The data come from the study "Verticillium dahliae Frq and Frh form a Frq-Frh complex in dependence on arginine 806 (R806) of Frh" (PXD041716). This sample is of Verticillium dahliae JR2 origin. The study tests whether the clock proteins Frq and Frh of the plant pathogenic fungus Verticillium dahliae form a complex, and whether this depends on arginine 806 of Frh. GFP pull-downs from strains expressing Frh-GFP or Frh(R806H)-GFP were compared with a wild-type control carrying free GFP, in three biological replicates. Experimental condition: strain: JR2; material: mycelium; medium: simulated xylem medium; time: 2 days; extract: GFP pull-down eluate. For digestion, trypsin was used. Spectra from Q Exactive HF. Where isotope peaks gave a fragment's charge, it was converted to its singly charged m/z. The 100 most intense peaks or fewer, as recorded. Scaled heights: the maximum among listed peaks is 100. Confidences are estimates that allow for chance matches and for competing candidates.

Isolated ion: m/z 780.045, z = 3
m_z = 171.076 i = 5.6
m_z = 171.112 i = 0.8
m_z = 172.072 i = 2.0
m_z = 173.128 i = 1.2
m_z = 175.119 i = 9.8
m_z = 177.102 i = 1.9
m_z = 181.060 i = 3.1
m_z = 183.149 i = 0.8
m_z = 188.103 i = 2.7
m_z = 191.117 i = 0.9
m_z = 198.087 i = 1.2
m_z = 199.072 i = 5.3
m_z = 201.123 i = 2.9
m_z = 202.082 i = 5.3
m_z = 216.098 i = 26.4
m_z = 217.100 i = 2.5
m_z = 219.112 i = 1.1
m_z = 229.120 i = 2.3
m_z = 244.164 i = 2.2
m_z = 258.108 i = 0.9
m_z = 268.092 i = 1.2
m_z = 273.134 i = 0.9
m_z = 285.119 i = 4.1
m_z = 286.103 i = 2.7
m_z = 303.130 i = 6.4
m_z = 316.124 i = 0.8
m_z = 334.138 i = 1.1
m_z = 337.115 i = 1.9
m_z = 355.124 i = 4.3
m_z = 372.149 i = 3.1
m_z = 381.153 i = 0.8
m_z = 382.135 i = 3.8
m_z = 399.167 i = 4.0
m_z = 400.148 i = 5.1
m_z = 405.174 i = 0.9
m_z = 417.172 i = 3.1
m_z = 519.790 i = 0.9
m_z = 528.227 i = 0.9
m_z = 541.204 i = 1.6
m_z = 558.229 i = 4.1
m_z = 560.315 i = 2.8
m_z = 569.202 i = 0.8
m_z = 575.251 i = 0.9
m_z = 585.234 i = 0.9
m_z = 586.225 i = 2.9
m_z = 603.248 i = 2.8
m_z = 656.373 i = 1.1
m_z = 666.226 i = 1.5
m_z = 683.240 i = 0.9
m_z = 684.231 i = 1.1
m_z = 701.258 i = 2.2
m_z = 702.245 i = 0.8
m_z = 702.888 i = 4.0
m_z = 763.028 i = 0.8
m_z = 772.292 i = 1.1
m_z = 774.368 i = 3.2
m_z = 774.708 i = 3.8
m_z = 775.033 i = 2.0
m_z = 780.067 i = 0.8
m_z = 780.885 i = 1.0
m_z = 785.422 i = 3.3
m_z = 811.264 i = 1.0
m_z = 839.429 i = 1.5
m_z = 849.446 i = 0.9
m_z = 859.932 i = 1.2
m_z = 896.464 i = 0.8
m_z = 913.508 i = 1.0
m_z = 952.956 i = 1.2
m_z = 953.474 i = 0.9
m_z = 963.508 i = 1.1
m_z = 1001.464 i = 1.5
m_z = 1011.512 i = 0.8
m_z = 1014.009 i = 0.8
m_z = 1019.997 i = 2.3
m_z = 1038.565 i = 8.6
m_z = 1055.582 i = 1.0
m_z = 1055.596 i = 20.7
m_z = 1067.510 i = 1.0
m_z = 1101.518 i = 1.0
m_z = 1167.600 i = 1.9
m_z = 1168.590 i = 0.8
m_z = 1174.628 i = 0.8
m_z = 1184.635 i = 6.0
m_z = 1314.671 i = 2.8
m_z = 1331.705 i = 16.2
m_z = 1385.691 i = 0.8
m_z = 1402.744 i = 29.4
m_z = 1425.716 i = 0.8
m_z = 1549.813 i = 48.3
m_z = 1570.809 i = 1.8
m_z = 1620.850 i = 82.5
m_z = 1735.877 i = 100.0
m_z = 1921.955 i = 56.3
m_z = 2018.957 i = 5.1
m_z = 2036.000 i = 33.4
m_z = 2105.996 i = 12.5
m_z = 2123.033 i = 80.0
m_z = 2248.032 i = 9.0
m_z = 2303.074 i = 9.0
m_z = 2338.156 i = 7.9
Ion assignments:
| m/z | ion |
|---|---|
| 171.112 | int VA |
| 175.119 | y1 |
| 188.103 | a2 |
| 191.117 | int AF-CO |
| 198.087 | b2-H2O |
| 199.072 | b2-NH3 |
| 202.082 | int NS |
| 216.098 | b2 |
| 217.100 | b2 M+1 |
| 219.112 | int AF |
| 285.119 | b3-H2O |
| 286.103 | b3-NH3 |
| 303.130 | b3 |
| 316.124 | int NSN |
| 334.138 | int DAF |
| 399.167 | b4-H2O |
| 400.148 | b4-NH3 |
| 405.174 | int DAFA |
| 417.172 | b4 |
| 519.790 | y9-NH3^2 |
| 560.315 | y5 |
| 586.225 | b5-NH3 |
| 603.248 | b5 |
| 701.258 | b6-NH3 |
| 772.292 | b7-NH3 |
| 774.368 | parent-NH3^3 |
| 774.708 | parent-NH3^3 M+1 |
| 859.932 | y15-NH3^2 |
| 1038.565 | y9-NH3 |
| 1055.596 | y9 |
| 1184.635 | y10 |
| 1314.671 | y11-NH3 |
| 1331.705 | y11 |
| 1402.744 | y12 |
| 1549.813 | y13 |
| 1620.850 | y14 |
| 1735.877 | y15 |
| 1921.955 | y16 |
| 2018.957 | y17-NH3 |
| 2036.000 | y17 |
| 2105.996 | y18-NH3 |
| 2123.033 | y18 |
Match: TNSNWDAFAFEPIRESQVAR (confidence 0.99)
Modified residues: none; Chemical formula: C103H152N30O33; Monoisotopic mass: 2337.1138 Da; Share of listed intensity explained: 84%